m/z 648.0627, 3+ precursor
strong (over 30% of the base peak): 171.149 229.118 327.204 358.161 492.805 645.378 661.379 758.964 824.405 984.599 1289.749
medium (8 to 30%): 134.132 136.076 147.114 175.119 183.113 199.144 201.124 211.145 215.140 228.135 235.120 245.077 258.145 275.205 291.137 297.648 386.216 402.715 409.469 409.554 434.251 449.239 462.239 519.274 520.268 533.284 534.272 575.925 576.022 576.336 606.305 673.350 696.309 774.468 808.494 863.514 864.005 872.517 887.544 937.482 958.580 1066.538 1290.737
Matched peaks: 175.119: y1; 386.216: y3; 533.284: y4; 661.379: y5; 774.468: y6; 984.599: y8; 492.805: y8++; 1289.749: y11; 645.378: y11++; 758.964: y13++; 808.494: y14++; 872.517: y15++; 199.144: b2; 327.204: b3; 887.544: b8; 958.580: b9; 864.005: y15-NH3++; 171.149: a2; 211.145: internal PL; 228.135: internal VQ; 235.120: internal PH; 434.251: internal KPHA
Top hit: VVQVVKPHAPLIKFPNR - 99%
Chemical formula: C92H152N26O20; Error: -0.7 ppm; Cleavages seen: 11 of 16; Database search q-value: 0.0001; Precursor neutral mass: 1941.166 Da

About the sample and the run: Sample origin: Mus musculus. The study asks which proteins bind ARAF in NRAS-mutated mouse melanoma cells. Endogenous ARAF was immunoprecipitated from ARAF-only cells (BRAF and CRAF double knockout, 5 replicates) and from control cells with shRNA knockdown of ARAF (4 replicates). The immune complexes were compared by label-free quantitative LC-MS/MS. Conditions of this sample: strain: NRAS-mutated mouse melanoma cells; material: cultured melanoma cells; medium: HAM F-12 with 10% fetal bovine serum; extract: anti-ARAF immunoprecipitation, on-bead tryptic digest. The protein sample was treated with trypsin for digestion. Fragmentation: HCD; instrument: Q Exactive HF-X.